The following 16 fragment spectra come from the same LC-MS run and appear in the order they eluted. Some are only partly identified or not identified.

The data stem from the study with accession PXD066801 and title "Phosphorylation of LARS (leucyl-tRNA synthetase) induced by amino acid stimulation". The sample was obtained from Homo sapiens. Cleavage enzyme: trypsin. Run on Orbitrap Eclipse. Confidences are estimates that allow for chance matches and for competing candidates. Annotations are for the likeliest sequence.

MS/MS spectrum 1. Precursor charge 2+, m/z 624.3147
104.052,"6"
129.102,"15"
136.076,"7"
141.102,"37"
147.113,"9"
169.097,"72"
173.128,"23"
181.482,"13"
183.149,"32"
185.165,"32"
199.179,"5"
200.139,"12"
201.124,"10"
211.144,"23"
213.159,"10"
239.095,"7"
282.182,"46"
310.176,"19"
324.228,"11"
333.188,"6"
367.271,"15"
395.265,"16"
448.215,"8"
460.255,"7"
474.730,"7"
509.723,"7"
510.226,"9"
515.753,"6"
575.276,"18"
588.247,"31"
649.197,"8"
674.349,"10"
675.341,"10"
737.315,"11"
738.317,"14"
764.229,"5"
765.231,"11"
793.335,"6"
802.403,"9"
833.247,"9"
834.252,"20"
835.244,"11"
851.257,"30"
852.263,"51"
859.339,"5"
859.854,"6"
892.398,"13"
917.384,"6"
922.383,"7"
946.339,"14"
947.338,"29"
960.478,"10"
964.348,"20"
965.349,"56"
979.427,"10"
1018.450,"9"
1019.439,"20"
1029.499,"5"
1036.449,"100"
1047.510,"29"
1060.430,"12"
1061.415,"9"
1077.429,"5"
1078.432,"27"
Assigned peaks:
- 460.255: y4
- 575.276: y5
- 674.349: y6
- 802.403: y7
- 960.478: y9
- 1047.510: y10
- 201.124: b2
- 1029.499: y10-18
- 173.128: a2
Putative IDs: {"SLSGTQVDEGVR": "90%"}
Mods: none
Chemical formula: C50H86N16O21
Calculated mass: 1246.6153 Da
Stretches of unproven order: S1-L2, G4-T5, E9-R12

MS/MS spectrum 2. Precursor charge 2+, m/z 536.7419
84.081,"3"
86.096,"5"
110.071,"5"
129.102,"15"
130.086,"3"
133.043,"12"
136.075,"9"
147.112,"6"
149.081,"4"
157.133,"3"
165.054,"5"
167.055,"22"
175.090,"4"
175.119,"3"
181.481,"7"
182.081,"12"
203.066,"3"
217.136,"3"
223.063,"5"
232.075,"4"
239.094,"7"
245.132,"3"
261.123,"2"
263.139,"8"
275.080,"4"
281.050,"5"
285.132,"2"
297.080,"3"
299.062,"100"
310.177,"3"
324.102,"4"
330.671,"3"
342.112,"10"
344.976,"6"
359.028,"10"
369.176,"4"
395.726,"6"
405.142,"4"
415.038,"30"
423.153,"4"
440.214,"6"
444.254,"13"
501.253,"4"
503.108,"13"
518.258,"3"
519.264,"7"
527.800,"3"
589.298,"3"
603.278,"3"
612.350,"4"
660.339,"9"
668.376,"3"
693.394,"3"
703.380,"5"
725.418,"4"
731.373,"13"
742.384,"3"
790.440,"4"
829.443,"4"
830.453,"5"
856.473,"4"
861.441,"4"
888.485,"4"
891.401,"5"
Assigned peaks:
- 182.081: y1
- 342.112: y2
- 518.258: b4
- 589.298: b5
- 660.339: b6
- 330.671: b6^2+
- 731.373: b7
- 891.401: b8
- 324.102: y2-18
- 703.380: a7
- 84.081: immonium K-17
- 133.043: immonium C(cam)
- 136.075: immonium Y
Putative IDs: {"KYPEAAAC[Carbamidomethyl]Y": "80%"}

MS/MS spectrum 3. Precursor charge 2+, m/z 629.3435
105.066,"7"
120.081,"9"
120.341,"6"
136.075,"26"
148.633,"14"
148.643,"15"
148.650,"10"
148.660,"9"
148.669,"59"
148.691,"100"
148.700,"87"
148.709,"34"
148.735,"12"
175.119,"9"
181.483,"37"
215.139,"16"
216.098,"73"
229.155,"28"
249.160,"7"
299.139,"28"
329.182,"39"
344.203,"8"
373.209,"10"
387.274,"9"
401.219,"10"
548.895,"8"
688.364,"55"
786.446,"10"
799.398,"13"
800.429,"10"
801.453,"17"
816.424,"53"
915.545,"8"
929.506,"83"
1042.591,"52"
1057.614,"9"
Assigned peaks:
- 175.119: y1
- 387.274: y3
- 688.364: y6
- 816.424: y7
- 929.506: y8
- 1042.591: y9
- 216.098: b2
- 329.182: b3
- 799.398: y7-17
Putative IDs: {"SQILQGEDIVR": "99%"}
Mods: none
Chemical formula: C53H92N16O19
Calculated mass: 1256.6725 Da
Stretches of unproven order: S1-Q2, G6-D8, I9-V10

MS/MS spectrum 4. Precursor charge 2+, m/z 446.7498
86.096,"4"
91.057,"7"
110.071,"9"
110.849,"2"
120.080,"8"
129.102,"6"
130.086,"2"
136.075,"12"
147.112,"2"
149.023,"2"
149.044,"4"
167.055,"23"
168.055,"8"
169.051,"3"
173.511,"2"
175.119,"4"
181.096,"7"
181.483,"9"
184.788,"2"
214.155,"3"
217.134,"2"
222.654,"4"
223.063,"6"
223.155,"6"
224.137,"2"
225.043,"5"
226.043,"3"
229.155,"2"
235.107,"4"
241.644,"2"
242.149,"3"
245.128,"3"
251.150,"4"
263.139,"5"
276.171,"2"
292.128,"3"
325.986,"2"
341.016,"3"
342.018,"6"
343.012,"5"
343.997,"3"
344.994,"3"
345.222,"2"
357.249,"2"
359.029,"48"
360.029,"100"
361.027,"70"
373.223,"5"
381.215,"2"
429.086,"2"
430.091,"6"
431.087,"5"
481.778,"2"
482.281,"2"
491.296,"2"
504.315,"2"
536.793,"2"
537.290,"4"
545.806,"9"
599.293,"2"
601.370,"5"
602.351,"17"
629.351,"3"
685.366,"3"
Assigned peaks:
- 229.155: y2
- 357.249: y3
- 504.315: y4
- 601.370: y5
- 292.128: b2
- 86.096: immonium L/I
- 120.080: immonium F
- 136.075: immonium Y
Putative IDs: {"YQPFKPL": "45%"}

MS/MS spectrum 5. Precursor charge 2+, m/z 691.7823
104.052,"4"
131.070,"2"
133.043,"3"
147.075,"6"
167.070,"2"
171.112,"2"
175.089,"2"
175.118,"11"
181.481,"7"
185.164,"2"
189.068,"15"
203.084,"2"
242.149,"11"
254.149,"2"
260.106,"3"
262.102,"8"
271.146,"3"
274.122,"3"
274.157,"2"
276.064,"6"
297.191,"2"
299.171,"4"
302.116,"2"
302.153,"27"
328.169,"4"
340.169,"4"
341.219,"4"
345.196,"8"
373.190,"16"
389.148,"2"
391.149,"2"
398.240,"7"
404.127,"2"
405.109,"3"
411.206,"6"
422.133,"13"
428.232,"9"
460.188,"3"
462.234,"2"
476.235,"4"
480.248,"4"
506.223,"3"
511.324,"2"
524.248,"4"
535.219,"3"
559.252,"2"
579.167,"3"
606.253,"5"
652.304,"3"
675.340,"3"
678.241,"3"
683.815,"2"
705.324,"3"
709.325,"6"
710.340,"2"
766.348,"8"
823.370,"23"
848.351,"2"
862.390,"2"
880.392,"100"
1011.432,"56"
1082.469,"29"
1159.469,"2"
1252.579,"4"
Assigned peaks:
- 147.075: y1
- 262.102: y2
- 422.133: y3
- 535.219: y4
- 606.253: y5
- 705.324: y6
- 579.167: b5
- 678.241: b6
- 848.351: b8
- 404.127: y3-18
- 405.109: y3-17
- 133.043: immonium C(cam)
Putative IDs: {"SSDEC[Carbamidomethyl]VVALC[Carbamidomethyl]DQ": "90%"}
Mods: carbamidomethylation on C5 and carbamidomethylation on C10
Chemical formula: C53H87N15O24S2
Calculated mass: 1381.5490 Da
Stretches of unproven order: S1-C5

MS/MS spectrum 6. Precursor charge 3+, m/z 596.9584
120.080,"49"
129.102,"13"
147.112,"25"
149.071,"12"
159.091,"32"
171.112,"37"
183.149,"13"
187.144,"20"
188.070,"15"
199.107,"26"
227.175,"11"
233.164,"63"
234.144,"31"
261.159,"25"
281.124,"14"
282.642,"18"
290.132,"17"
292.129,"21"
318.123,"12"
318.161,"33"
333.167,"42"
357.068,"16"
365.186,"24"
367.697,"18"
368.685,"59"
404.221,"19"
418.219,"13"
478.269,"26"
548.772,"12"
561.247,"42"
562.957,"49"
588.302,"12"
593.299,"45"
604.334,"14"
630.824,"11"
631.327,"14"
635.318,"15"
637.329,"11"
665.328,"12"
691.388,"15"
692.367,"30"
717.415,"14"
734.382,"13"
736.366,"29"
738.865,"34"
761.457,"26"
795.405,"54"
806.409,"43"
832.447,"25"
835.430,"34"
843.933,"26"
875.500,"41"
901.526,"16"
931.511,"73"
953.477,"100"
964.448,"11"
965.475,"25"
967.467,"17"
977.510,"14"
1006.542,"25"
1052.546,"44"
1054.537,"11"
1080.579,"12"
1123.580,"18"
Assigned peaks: none made
Putative IDs: unidentified

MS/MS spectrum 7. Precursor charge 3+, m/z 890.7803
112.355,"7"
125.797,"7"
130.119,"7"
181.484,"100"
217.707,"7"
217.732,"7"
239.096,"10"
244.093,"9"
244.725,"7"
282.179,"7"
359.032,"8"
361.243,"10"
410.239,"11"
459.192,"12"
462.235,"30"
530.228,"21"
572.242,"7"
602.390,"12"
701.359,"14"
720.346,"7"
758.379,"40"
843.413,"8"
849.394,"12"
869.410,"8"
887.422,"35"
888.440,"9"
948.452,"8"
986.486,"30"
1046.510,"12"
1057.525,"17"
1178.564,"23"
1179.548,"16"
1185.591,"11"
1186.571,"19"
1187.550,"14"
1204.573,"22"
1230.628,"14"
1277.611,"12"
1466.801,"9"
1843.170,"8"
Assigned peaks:
- 701.359: y6
- 758.379: y7
- 887.422: y8
- 986.486: y9
- 1057.525: y10
- 1185.591: y11
- 1046.510: b9
- 1204.573: b11
- 869.410: y8-18
- 1186.571: b11-18
- 1187.550: b11-17
- 282.179: int. PLA
- 410.239: int. PLAQ
Putative IDs: {"NYLHATAFQGTPLAQAVEGPSENVR": "90%"}
Mods: none
Chemical formula: C117H180N34O38
Calculated mass: 2669.3198 Da
Stretches of unproven order: N1-Q9, G10-T11, P12-A14, P20-R25

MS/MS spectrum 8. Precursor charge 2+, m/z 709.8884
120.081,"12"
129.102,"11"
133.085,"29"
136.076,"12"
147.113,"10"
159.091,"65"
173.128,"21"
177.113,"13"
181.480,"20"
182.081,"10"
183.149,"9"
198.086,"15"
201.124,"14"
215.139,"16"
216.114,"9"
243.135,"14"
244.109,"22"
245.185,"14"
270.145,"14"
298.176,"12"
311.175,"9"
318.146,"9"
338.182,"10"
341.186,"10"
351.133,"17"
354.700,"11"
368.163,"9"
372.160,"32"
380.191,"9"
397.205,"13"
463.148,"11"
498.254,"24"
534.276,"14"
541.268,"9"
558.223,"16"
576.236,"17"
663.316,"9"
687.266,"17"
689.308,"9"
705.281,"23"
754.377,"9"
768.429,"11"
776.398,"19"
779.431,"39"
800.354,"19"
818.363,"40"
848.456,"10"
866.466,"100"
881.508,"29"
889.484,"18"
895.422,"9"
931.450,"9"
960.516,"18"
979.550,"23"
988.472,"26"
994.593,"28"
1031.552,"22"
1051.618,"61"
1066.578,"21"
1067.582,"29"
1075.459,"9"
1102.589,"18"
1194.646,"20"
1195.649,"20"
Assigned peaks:
- 182.081: y1
- 368.163: y2
- 768.429: b7
- 881.508: b8
- 994.593: b9
- 1051.618: b10
- 298.176: b3-17
- 136.076: immonium Y
- 159.091: immonium W
Putative IDs: {"KVSPNELILGWY": "80%"}

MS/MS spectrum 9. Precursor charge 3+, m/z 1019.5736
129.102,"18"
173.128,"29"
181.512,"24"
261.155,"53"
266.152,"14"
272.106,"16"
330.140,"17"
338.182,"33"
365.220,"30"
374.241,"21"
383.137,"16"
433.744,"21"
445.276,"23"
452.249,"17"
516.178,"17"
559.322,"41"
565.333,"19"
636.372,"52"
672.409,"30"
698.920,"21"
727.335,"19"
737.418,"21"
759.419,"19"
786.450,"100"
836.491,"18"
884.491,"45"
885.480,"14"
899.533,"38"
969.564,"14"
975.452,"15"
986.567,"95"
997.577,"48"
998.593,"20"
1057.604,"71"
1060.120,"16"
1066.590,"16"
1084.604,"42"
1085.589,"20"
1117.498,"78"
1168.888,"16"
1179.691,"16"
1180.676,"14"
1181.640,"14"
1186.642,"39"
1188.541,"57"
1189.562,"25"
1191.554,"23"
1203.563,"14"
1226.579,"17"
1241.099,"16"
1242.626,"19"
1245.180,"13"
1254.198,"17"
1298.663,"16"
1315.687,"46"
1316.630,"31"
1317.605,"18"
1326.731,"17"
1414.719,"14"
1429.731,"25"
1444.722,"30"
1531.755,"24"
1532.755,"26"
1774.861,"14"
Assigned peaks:
- 374.241: y3
- 445.276: y4
- 559.322: y5
- 672.409: y6
- 1179.691: b11
- 129.102: y1-18
- 759.419: b15-18^2+
Putative IDs: {"IPQAIAQLSKEAGVEKFIHVSHLNANIK picked at isotope +1": "60%"}

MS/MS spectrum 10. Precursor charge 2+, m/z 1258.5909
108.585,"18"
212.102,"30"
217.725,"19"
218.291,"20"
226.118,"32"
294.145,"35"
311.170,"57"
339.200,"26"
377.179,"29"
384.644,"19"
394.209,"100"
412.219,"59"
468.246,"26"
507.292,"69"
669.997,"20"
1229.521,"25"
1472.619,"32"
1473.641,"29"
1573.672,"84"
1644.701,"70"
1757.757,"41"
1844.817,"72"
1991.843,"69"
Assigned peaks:
- 1229.521: y10
- 1472.619: y12
- 1573.672: y13
- 1644.701: y14
- 1757.757: y15
- 1844.817: y16
- 1991.843: y17
- 212.102: b2
- 311.170: b3
- 412.219: b4
- 294.145: b3-17
- 394.209: b4-18
- 507.292: b5-18
Putative IDs: {"NPVTIFSLATNEMWRSGDSEVY": "90%"}
Mods: none
Chemical formula: C111H166N28O37S
Calculated mass: 2515.1689 Da
Stretches of unproven order: N1-P2, N11-E12, M13-Y22

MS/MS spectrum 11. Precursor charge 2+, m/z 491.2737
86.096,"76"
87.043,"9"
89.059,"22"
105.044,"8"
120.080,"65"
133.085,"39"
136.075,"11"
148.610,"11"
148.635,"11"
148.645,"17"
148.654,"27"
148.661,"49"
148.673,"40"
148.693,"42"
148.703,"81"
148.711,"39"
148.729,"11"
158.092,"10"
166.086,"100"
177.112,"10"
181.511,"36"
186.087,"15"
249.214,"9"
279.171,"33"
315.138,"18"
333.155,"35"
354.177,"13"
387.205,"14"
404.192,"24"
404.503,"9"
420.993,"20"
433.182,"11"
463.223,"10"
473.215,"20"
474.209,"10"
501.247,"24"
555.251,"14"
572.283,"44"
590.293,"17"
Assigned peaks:
- 166.086: y1
- 279.171: y2
- 186.087: b2
- 333.155: b3
- 404.192: b4
- 590.293: b6
- 473.215: b5-18
- 572.283: b6-18
- 158.092: a2
- 86.096: immonium L/I
- 120.080: immonium F
Putative IDs: {"NAFASVILF": "99%"}
Mods: none
Chemical formula: C48H72N10O12
Calculated mass: 980.5331 Da
Stretches of unproven order: N1-A2, S5-V6

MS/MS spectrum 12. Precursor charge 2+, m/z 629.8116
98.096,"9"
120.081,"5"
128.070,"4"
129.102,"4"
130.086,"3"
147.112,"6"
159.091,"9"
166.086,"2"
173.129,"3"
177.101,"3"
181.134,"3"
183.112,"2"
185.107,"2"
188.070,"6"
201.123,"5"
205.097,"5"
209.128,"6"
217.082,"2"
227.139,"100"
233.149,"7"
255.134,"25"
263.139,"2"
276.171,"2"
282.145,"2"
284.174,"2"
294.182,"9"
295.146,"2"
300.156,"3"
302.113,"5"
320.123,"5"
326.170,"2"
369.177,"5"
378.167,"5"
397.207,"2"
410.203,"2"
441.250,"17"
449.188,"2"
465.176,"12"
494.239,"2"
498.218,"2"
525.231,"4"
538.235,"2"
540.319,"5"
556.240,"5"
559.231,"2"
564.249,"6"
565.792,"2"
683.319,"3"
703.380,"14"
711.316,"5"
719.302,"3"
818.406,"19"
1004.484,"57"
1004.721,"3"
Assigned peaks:
- 147.112: y1
- 294.182: y2
- 441.250: y3
- 540.319: y4
- 703.380: y5
- 818.406: y6
- 1004.484: y7
- 255.134: b2
- 556.240: b4
- 719.302: b5
- 129.102: y1-18
- 130.086: y1-17
- 276.171: y2-18
- 494.239: y7-17^2+
- 538.235: b4-18
- 128.070: a1
- 227.139: a2
- 263.139: int. YV
- 295.146: int. FF
- 302.113: int. WD
- 378.167: int. DYV
- 465.176: int. WDY
- 525.231: int. DYVF
- 120.081: immonium F
- 159.091: immonium W
Putative IDs: {"[Delta:H(2)C(2)]-EVWDYVFFK": "90%"}
Mods: an acetaldehyde adduct on the N-terminus
Calculated mass: 1257.6070 Da
Stretches of unproven order: E1-V2

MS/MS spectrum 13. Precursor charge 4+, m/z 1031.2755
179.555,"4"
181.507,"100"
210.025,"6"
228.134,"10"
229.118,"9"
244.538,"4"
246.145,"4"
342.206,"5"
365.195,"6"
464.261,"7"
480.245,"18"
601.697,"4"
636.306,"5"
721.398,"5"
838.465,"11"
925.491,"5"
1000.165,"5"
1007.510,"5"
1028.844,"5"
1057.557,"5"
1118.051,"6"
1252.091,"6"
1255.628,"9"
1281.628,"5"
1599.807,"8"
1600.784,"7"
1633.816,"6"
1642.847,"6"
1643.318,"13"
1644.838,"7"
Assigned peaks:
- 246.145: y2
- 838.465: y8
- 925.491: y9
- 228.134: b2
- 365.195: b3
- 464.261: b4
- 636.306: b6
- 229.118: y2-17
- 342.206: y3-17
- 1057.557: y19-18^2+
- 1633.816: b29-18^2+
- 480.245: int. PPIGD
Putative IDs: {"LNHVGDWGTQFGMLIAHLQDKFPDYLTVSPPIGDLQV": "60%"}

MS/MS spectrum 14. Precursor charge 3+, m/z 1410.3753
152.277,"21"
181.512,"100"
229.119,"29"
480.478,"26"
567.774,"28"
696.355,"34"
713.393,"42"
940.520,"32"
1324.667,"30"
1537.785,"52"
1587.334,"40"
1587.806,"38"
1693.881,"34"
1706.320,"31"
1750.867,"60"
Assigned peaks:
- 713.393: y6
- 940.520: y8
- 1693.881: y15
- 1537.785: y29^2+
- 1587.334: y30^2+
- 1750.867: y33^2+
- 229.119: b2
- 1587.806: b31^2+
- 696.355: y6-17
Putative IDs: {"DLIADSNPMVVAN[Deamidated]AVAALSEISESHPNSNLLDLNPQNINK": "20%", "DLIADSNPMVVANAVAALSEISESHPNSN[Deamidated]LLDLNPQNINK": "10%", "DLIADSNPMVVANAVAALSEISESHPN[Deamidated]SNLLDLNPQNINK": "10%"}
The doubt is over which residue is modified.

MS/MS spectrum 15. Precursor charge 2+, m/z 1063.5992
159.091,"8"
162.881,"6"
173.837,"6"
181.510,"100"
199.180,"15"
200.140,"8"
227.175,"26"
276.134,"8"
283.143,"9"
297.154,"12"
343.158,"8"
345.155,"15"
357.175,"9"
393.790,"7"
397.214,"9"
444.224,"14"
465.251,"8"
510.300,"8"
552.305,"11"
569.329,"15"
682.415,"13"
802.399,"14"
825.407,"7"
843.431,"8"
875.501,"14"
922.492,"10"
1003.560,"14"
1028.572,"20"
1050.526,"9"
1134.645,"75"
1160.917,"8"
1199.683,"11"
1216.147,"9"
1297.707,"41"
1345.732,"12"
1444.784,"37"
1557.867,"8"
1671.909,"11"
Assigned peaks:
- 397.214: y3
- 510.300: y4
- 1134.645: y10
- 1297.707: y11
- 1444.784: y12
- 1557.867: y13
- 1671.909: y14
- 227.175: b2
- 569.329: b5
- 682.415: b6
- 552.305: b5-17
- 199.180: a2
- 357.175: int. ENL
Putative IDs: {"IIVENLFYPVTLDVLHQI": "90%"}
Mods: none
Chemical formula: C102H160N22O27
Calculated mass: 2125.1823 Da
Stretches of unproven order: V3-E4, P9-V14, H16-I18

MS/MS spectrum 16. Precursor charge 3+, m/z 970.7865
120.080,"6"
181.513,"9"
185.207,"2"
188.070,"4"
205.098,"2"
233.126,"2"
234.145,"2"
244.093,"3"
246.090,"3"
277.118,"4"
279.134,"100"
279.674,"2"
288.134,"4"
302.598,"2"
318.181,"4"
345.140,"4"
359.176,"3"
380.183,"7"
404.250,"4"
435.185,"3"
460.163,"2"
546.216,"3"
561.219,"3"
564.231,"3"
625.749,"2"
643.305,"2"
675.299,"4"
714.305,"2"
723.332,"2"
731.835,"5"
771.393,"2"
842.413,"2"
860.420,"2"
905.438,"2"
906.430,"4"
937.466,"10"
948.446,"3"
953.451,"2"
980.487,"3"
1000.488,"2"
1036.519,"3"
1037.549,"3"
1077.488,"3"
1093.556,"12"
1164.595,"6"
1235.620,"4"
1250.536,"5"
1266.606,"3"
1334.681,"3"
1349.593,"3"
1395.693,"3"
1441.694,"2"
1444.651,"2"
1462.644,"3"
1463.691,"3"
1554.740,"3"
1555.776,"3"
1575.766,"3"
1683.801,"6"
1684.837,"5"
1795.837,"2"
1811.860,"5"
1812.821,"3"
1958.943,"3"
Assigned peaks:
- 279.134: y2
- 380.183: y3
- 435.185: b4
- 564.231: b5
- 1077.488: b10
- 1441.694: b13
- 1554.740: b14
- 1683.801: b15
- 842.413: b15^2+
- 1811.860: b16
- 906.430: b16^2+
- 1958.943: b17
- 1036.519: b18^2+
- 288.134: b3-18
- 546.216: b5-18
- 244.093: int. NE
- 277.118: int. FE
- 345.140: int. TNE
- 120.080: immonium F
Putative IDs: {"ASFEEASNQLINHIEQFLDTNETPY": "90%"}
Mods: none
Chemical formula: C128H188N32O46
Calculated mass: 2909.3355 Da
Stretches of unproven order: A1-E4, A6-L10, I11-H13, D19-E22, P24-Y25